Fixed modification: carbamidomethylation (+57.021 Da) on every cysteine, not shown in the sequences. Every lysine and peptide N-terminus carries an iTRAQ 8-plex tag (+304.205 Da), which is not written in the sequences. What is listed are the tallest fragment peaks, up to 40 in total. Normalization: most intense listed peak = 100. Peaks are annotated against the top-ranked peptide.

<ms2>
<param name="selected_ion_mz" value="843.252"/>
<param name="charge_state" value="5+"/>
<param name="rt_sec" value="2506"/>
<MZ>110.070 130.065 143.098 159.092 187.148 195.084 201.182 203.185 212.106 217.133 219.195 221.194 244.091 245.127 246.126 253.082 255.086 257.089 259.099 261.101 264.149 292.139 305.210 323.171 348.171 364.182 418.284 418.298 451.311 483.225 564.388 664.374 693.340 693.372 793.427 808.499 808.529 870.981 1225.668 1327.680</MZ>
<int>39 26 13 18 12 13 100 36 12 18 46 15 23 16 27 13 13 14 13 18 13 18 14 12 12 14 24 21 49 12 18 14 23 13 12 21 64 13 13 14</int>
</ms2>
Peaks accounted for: 808.529 y4+; 451.311 y1+; 110.070 H immonium; 693.340 b3+; 418.298 b1+; 564.388 y2+; 159.092 W immonium; 292.139 internal-PGH; 305.210 whole tag; 664.374 b6++; 793.427 y12++
Putative peptide: LCDKTTPTGWTLDQCIQTGVDNPGHPFIK, probability 60%

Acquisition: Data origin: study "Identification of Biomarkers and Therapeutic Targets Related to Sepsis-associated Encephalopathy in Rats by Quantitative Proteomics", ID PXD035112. The biological source of the sample is Rattus norvegicus. The study looks for brain proteins altered in sepsis-associated encephalopathy in a rat model. Rats got cecal ligation and puncture (CLP) or sham surgery, whole brains were taken 24 h later, and pooled brain lysates from both groups were compared by isobaric-labelled quantitative proteomics. Sample conditions: strain: Sprague-Dawley; material: whole brain tissue; time: 24 h after surgery; mixed groups: cecal ligation and puncture sepsis and sham surgery. Digestion protease: trypsin. Spectrometer: TripleTOF 5600.